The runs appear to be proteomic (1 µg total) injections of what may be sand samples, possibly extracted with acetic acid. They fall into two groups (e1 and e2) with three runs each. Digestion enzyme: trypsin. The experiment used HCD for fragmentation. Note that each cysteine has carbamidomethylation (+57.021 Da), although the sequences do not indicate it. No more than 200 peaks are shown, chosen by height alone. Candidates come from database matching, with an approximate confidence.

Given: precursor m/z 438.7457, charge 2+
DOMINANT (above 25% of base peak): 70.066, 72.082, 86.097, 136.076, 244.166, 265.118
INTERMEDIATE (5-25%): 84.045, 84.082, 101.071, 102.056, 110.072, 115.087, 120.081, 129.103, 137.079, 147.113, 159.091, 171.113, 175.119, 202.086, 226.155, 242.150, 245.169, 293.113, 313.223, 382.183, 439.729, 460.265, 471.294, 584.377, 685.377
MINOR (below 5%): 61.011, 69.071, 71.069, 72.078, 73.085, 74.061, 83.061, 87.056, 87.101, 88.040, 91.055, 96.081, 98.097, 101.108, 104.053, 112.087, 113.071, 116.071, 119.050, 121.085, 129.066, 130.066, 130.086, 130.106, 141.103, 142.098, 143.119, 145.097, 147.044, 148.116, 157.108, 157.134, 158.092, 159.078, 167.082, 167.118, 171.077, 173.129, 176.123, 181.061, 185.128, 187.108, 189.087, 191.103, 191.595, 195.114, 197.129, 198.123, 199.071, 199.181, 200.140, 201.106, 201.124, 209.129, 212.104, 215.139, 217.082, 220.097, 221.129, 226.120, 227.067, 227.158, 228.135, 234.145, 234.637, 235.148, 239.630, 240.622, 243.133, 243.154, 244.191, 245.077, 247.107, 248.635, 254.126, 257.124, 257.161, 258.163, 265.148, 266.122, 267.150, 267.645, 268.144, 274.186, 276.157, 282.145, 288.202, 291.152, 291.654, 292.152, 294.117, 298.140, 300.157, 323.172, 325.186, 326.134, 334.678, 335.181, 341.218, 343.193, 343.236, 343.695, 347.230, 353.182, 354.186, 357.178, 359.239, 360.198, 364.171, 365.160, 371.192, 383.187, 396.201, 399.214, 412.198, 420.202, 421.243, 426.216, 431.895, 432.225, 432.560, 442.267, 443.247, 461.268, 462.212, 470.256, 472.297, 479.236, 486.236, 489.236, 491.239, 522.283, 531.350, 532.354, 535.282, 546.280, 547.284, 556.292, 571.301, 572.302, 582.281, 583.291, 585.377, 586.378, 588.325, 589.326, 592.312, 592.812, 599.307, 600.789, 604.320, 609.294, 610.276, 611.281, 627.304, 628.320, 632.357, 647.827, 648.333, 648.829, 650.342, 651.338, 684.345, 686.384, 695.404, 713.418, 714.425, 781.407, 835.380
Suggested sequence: YEIGAVPK - near certain
Modified residues: none | Theoretical neutral mass: 875.4753 Da | Mass error: +1.8 ppm | Intensity explained: 63% | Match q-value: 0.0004 | Measured neutral mass: 875.477 Da | Stretches of unproven order: G4-A5
Assignments:
imm P 70.066
imm P iso1 71.069
imm V 72.082
imm V iso1 73.085
imm E-H2O 84.045
imm K-NH3 84.082
imm L/I 86.097
imm L/I iso1 87.101
int. GA-CO 101.071
imm K 101.108
imm E 102.056
int. GA 129.066
y1-H2O 129.103
y1-NH3 130.086
y1-H2O iso1 130.106
imm Y 136.076
imm Y iso1 137.079
int. IG-CO 143.119
y1 147.113
y1 iso1 148.116
int. IG 171.113
int. VP 197.129
int. EI-CO 215.139
y2-H2O 226.155
y2-H2O iso1 227.158
int. GAV 228.135
int. IGA 242.150
int. EI 243.133
int. IGA iso1 243.154
y2 244.166
y2 iso1 245.169
a2 265.118
a2 iso1 266.122
int. EIG-H2O 282.145
b2 293.113
b2 iso1 294.117
int. EIG 300.157
int. GAVP 325.186
int. IGAV 341.218
y3 343.236
int. EIGA 371.192
y5 471.294
y5 iso1 472.297
y6 584.377
y6 iso1 585.377
y6 iso2 586.378
y7-H2O 695.404
y7 713.418
y7 iso1 714.425
Looks chimeric with: QNRPMPQWVR [z=3] - y1 175.119, y2 274.186, b3 399.214, y3 460.265, y4 588.325, b5 627.304, y5 685.377